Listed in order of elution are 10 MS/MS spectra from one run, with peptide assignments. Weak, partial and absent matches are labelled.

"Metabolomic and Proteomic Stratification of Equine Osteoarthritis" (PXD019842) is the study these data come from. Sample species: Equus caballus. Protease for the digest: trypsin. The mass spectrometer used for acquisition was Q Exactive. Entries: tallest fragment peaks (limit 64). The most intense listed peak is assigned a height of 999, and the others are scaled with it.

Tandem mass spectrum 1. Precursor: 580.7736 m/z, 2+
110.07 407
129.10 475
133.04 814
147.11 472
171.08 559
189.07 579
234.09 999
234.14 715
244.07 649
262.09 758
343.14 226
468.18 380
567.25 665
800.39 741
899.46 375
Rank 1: C[Carbamidomethyl]TVSNHEVSK (0.90)
Error: +3.0 ppm
Share of listed intensity explained: 80%
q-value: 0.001
Specificity: one end was not made by the enzyme
Residues the ladder does not order: C1-T2, S4-V8
Matched peaks:
ion	m/z
immonium H	110.07
y1-H2O	129.10
a1	133.04
y1	147.11
a2	234.09
y2	234.14
b2-H2O	244.07
b2	262.09
b3-H2O	343.14
internal-SNHE	468.18
y7	800.39
y8	899.46

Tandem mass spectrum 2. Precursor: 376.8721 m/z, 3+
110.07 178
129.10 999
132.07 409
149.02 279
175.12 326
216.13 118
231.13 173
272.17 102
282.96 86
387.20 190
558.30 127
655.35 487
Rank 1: not identified

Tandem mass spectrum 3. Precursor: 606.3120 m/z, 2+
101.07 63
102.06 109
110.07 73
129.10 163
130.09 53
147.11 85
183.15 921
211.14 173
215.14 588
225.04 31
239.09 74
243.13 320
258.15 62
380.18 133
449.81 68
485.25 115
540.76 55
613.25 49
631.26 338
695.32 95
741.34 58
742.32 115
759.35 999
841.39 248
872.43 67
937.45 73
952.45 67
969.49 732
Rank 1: LEPAM[Oxidation]EHLQK (0.35)
Matched peaks:
ion	m/z
immonium Q	101.07
immonium E	102.06
immonium H	110.07
y1-H2O	129.10
y1-NH3	130.09
y1	147.11
a2	215.14
b2	243.13
y2-NH3	258.15
y8++	485.25
y9-H2O++	540.76
internal-PAM[Oxidation]EHL	695.32
y7	872.43
b8	937.45
y8-NH3	952.45
y8	969.49

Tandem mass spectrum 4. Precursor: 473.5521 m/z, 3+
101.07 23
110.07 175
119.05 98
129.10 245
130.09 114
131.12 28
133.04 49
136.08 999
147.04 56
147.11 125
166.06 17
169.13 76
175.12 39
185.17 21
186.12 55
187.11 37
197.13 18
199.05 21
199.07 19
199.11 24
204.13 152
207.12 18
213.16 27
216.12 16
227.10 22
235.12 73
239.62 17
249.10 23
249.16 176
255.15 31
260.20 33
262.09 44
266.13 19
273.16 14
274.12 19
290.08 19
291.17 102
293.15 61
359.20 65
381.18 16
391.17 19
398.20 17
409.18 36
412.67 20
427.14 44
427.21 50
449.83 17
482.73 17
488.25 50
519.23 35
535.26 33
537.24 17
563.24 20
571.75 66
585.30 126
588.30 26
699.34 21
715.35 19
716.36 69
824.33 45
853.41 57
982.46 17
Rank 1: YIC[Carbamidomethyl]EHQD[Dehydrated]SISGK (0.40) / YIC[Carbamidomethyl]EHQDS[Dehydrated]ISGK (0.30) / YIC[Carbamidomethyl]EHQDSIS[Dehydrated]GK (0.15)
Localization is not certain.
Species: Equus caballus
Matched peaks, taking the likeliest candidate:
ion	m/z
immonium Q	101.07
immonium H	110.07
y1-H2O	129.10
y1-NH3	130.09
immonium C(cam)	133.04
immonium Y	136.08
y1	147.11
y2-H2O	186.12
y2-NH3	187.11
y2	204.13
a2	249.16
internal-C[Carbamidomethyl]E-CO	262.09
internal-HQ	266.13
y3-H2O	273.16
internal-IC[Carbamidomethyl]	274.12
internal-C[Carbamidomethyl]E	290.08
y3	291.17
internal-C[Carbamidomethyl]EH	427.14
y8++	427.21
y9-H2O++	482.73
y10-NH3++	563.24
y10++	571.75
y6	588.30
y7-NH3	699.34
y7	716.36
y8	853.41
y9	982.46

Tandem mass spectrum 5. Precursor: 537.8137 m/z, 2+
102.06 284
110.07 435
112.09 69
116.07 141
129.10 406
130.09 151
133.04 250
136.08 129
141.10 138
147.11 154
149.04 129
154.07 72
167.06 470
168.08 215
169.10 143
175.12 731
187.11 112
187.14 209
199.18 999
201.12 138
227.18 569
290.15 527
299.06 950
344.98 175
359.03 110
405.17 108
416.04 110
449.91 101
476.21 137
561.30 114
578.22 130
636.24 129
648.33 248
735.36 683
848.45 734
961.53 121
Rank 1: ILLSSAK[Carboxymethyl]ER (0.70)
Matched peaks:
ion	m/z
immonium E	102.06
immonium R-NH3	112.09
y1	175.12
a2	199.18
internal-LS	201.12
b2	227.18
y4	561.30
y5	648.33
y6	735.36
y7	848.45
y8	961.53

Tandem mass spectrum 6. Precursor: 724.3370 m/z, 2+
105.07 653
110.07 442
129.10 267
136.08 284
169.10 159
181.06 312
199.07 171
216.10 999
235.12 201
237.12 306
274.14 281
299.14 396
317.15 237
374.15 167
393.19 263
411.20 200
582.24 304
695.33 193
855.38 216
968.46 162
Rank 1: SQTYIC[Carbamidomethyl]NVAHPAS (0.99)
Error: +2.3 ppm
Share of listed intensity explained: 67%
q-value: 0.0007
Specificity: one end was not made by the enzyme
Residues the ladder does not order: S1-Q2, C6-A9, P11-S13
Matched peaks:
ion	m/z
immonium H	110.07
immonium Y	136.08
internal-PA	169.10
b2-NH3	199.07
b2	216.10
internal-HP	235.12
y3	274.14
b3-H2O	299.14
b3	317.15
internal-C[Carbamidomethyl]NV	374.15
y4-H2O	393.19
y4	411.20
y8	855.38
y9	968.46

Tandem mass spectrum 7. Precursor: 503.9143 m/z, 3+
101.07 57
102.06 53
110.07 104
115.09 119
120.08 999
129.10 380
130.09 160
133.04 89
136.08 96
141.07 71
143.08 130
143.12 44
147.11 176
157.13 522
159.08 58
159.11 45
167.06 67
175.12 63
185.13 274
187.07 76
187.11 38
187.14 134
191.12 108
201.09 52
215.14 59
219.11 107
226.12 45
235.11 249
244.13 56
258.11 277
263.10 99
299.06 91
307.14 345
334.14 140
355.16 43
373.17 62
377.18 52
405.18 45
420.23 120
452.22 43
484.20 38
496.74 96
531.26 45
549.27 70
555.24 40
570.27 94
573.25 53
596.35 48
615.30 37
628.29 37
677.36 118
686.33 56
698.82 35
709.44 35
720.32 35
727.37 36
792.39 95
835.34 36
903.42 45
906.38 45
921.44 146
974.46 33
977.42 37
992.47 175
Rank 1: LAADFAEDKEIC[Carbamidomethyl]K (0.99)
Error: +2.0 ppm
Share of listed intensity explained: 79%
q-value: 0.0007
Species: Equus caballus
Specificity: one end was not made by the enzyme
Residues the ladder does not order: A3-D4
Matched peaks:
ion	m/z
immonium E	102.06
internal-AA-CO	115.09
immonium F	120.08
y1-H2O	129.10
y1-NH3	130.09
immonium C(cam)	133.04
internal-AA	143.08
y1	147.11
a2	157.13
internal-AD-CO	159.08
b2	185.13
internal-AD	187.07
internal-FA-CO	191.12
internal-AE	201.09
internal-FA	219.11
internal-DF-CO	235.11
internal-DK	244.13
internal-AAD	258.11
internal-DF	263.10
y2	307.14
internal-ADF	334.14
internal-EDK-H2O	355.16
internal-EDK	373.17
internal-AADF	405.18
y3	420.23
y7-H2O++	452.22
y8++	496.74
y4-H2O	531.26
y4	549.27
y9++	570.27
y5	677.36
y12++	698.82
y6	792.39
y7-H2O	903.42
y7	921.44
y8-H2O	974.46
y8	992.47

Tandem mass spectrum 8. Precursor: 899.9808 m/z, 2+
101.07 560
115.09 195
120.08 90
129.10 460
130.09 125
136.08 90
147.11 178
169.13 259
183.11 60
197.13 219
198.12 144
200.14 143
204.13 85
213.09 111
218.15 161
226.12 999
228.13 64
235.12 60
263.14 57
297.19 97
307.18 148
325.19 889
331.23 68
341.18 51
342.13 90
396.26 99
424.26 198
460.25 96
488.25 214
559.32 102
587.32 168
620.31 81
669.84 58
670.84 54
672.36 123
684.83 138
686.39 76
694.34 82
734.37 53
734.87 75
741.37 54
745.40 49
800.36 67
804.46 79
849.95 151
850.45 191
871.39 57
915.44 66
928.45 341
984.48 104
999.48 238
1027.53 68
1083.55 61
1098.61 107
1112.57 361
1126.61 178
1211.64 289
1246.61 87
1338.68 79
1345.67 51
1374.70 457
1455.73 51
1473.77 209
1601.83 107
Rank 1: VGAPVSSQPC[Carbamidomethyl]QEKVLAK via the M+1 peak (0.99)
Share of listed intensity explained: 52%
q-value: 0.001
Species: Equus caballus
Residues the ladder does not order: G2-A3, S6-K13
Matched peaks:
ion	m/z
immonium Q	101.07
a2	129.10
y1-NH3	130.09
y1	147.11
a3	200.14
y2	218.15
internal-GAP	226.12
b3	228.13
a4	297.19
b4-H2O	307.18
b4	325.19
y3	331.23
a5	396.26
b5	424.26
b13++	684.83
b14++	734.37
b14++ 13C	734.87
y16++	849.95
y16++ 13C	850.45
y12	1374.70
y13	1473.77

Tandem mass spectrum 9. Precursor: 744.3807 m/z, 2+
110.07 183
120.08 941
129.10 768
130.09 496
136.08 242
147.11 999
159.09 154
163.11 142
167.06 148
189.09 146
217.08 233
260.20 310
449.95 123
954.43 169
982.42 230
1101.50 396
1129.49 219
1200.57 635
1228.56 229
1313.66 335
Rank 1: SEGNTWLTAFVLK plus a sodium ion in place of a proton (+21.982 Da), site not determined (0.40)
Matched peaks:
ion	m/z
immonium F	120.08
y1-H2O	129.10
y1-NH3	130.09
y1	147.11
immonium W	159.09
y2	260.20
a9	954.43
b9	982.42
a10	1101.50
b10	1129.49
a11	1200.57
b11	1228.56

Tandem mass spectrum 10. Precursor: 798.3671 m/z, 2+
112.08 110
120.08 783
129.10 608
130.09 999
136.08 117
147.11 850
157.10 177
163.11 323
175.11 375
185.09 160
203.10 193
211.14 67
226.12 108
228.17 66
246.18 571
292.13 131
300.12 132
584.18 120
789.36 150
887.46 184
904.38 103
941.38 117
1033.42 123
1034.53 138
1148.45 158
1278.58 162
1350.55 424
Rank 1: TTDEDFPLFFDVK with a sodium ion in place of a proton (+21.982 Da) (unlocalised) (0.40)
Matched peaks:
ion	m/z
immonium F	120.08
y1-H2O	129.10
y1-NH3	130.09
y1	147.11
a2	175.11
b2-H2O	185.09
b2	203.10
internal-PL	211.14
y2-H2O	228.17
y2	246.18
b5	584.18
p-H2O++	789.36
b8	941.38
b11	1350.55